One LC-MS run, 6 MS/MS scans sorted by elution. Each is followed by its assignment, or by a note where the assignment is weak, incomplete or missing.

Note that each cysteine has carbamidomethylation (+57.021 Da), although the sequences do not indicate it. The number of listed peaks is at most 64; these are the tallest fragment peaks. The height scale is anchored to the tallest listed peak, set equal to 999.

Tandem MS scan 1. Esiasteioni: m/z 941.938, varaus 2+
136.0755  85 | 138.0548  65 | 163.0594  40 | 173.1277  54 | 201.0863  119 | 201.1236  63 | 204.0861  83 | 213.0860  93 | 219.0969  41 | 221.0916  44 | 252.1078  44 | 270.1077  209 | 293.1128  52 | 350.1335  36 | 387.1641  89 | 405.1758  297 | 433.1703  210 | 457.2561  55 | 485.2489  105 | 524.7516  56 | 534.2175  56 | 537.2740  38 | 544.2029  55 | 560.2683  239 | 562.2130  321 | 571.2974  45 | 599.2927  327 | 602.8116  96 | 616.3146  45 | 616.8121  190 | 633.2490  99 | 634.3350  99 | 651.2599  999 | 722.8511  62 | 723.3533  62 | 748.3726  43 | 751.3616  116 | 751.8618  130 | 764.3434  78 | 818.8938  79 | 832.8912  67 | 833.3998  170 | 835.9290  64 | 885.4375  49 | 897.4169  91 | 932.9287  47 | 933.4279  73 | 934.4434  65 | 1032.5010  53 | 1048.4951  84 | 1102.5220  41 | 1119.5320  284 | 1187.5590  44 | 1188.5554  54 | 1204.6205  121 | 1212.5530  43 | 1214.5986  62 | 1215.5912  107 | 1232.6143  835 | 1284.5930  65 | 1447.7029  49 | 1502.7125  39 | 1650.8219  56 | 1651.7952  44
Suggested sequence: not identified

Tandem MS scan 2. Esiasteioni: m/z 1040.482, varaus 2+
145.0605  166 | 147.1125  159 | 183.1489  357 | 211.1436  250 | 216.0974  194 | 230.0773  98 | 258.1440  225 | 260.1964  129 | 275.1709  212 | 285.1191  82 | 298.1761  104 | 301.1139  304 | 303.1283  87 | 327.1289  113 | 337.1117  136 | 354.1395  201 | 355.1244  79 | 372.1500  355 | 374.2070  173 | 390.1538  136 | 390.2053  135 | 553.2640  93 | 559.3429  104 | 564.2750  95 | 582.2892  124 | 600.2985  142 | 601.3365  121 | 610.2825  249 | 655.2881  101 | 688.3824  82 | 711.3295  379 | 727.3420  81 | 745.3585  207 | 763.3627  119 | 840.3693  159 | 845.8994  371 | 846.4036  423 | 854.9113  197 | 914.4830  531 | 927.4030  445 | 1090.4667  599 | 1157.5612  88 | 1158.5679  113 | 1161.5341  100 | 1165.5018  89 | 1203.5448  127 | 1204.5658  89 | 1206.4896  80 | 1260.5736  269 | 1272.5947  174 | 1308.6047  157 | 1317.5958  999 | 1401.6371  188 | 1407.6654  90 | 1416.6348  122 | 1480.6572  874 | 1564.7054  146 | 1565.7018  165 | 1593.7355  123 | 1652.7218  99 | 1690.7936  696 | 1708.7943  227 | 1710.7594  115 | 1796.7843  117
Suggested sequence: NDAAPGFVFGGSSQPTTDSPK (confidence 0.90)
Ions assigned: 147.1125: y1; 230.0773: b2; 285.1191: int SSQ-18; 301.1139: b3; 303.1283: int SSQ; 354.1395: b4-18; 355.1244: b4-17; 372.1500: b4; 655.2881: b7-18; 845.8994: y17-18^2; 846.4036: y17-17^2; 854.9113: y17^2; 1161.5341: y12; 1308.6047: y13; 1407.6654: y14; 1593.7355: y16-18; 1690.7936: y17-18

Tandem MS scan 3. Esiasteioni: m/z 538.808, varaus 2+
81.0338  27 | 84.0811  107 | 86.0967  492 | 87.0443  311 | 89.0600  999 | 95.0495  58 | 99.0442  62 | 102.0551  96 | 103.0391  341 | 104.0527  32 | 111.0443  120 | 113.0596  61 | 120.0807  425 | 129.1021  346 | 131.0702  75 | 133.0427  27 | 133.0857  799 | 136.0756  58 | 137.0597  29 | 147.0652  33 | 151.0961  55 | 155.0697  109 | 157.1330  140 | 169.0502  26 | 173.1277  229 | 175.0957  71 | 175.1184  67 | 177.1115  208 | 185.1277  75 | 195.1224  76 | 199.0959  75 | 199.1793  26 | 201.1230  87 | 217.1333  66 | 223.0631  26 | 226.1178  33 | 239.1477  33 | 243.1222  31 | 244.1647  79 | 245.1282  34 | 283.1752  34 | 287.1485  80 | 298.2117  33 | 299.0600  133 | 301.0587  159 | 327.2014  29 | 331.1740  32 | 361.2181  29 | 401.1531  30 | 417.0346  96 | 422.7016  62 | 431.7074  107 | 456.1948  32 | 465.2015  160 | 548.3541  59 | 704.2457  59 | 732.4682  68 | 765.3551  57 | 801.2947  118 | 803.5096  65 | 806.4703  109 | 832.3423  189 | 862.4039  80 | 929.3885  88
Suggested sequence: GSEAALFILR (confidence 0.35)
Ions assigned: 86.0967: immonium L/I; 102.0551: immonium E; 120.0807: immonium F; 175.1184: y1; 548.3541: y4; 732.4682: y6; 803.5096: y7
Another precursor seems to contribute: AILVDLEPGTMDSVR [z=3] - 185.1277: b2; 298.2117: b3; 361.2181: y3; 765.3551: y7; 862.4039: y8

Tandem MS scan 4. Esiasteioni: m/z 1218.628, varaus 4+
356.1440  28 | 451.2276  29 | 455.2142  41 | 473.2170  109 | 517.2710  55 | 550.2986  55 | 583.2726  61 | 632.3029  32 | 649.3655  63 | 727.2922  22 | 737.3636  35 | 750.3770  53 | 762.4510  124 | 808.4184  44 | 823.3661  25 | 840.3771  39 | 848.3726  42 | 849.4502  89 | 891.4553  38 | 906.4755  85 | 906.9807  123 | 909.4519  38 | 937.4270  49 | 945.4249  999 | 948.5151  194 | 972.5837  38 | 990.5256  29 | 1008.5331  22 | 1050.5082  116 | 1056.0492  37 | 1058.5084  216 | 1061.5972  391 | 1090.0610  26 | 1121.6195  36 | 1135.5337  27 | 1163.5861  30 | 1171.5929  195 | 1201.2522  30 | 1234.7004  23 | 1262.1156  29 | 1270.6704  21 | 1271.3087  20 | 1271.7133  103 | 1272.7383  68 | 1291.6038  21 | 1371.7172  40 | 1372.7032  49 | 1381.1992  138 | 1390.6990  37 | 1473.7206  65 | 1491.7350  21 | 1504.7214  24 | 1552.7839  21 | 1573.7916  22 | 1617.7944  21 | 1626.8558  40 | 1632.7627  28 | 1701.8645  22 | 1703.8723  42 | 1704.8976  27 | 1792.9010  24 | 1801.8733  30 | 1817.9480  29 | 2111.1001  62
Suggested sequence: unassigned

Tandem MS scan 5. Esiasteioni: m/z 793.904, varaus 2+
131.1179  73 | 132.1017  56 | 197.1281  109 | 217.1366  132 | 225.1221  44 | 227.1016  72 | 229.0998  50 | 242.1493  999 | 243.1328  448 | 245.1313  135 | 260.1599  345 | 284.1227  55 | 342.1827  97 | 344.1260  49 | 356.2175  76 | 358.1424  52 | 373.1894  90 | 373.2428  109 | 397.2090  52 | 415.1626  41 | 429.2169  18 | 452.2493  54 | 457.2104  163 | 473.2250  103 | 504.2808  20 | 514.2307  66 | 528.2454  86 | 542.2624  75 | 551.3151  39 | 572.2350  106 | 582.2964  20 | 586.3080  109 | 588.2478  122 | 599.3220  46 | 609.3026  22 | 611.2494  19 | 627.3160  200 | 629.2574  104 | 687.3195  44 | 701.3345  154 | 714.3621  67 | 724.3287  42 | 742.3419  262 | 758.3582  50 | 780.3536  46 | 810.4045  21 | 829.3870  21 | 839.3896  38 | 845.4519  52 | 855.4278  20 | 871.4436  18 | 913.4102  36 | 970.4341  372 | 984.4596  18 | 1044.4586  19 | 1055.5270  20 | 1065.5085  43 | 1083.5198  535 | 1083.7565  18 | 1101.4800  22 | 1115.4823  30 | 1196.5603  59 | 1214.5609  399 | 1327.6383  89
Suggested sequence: unknown

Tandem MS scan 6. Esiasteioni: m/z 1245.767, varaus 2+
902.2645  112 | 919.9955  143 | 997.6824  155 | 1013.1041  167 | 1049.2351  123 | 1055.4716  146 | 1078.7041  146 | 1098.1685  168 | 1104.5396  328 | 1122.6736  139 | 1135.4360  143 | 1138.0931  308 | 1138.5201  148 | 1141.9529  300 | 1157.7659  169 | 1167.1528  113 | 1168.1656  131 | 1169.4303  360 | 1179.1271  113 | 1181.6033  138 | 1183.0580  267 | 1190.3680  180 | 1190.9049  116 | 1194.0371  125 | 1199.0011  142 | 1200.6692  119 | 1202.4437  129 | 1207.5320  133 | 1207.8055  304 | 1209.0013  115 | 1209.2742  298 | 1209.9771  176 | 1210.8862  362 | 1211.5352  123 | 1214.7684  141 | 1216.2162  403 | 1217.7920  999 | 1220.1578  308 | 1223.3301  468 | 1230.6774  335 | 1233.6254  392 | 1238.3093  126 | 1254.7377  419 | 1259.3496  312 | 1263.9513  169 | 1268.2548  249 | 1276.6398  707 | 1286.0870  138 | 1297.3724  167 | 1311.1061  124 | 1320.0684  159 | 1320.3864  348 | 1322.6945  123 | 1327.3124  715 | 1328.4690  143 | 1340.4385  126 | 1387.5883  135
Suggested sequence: none found

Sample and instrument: organism=Nezara viridula. Experimental condition: material: salivary glands; sex and stage: mature female; extract: soluble protein extract, trypsin digest. The digest was prepared with trypsin. For these measurements the instrument was Q Exactive Plus.